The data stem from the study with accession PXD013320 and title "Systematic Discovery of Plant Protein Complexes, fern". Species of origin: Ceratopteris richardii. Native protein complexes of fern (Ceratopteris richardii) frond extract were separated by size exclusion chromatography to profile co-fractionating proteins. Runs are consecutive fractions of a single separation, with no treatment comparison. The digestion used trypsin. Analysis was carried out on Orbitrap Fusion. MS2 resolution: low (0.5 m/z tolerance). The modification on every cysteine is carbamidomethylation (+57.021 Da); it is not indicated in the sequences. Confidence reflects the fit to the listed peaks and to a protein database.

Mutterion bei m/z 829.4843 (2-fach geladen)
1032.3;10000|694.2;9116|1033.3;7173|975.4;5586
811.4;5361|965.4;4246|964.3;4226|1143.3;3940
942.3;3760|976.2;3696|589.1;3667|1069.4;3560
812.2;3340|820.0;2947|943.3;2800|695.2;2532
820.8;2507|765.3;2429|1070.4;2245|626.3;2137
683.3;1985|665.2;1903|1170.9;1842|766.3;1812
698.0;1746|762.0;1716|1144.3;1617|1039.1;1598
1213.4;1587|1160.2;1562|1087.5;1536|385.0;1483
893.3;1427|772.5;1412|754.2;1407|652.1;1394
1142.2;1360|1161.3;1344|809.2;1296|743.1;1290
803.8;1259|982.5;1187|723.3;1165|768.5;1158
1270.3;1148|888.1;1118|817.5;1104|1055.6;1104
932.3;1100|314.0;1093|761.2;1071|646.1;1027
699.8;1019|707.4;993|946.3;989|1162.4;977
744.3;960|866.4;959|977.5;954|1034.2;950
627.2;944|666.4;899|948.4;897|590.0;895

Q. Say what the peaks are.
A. 314.0 b3 | 385.0 b4 | 626.3 b6 | 627.2 b6 13C | 665.2 b7-H2O | 683.3 b7 | 694.2 y6 | 695.2 y6 13C | 765.3 y7 | 893.3 b9 | 964.3 b10 | 975.4 y9 | 976.2 y9 13C | 1032.3 y10 | 1033.3 y10 13C

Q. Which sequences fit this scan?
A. SLLALQGPLAPTVLQH (confident, 99%)

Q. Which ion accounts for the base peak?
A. The signal at m/z 1032.3 corresponds to y10, namely the last 10 residues (GPLAPTVLQH), charge 1+.

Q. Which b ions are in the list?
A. b3, b4, b6, b7, b9 and b10.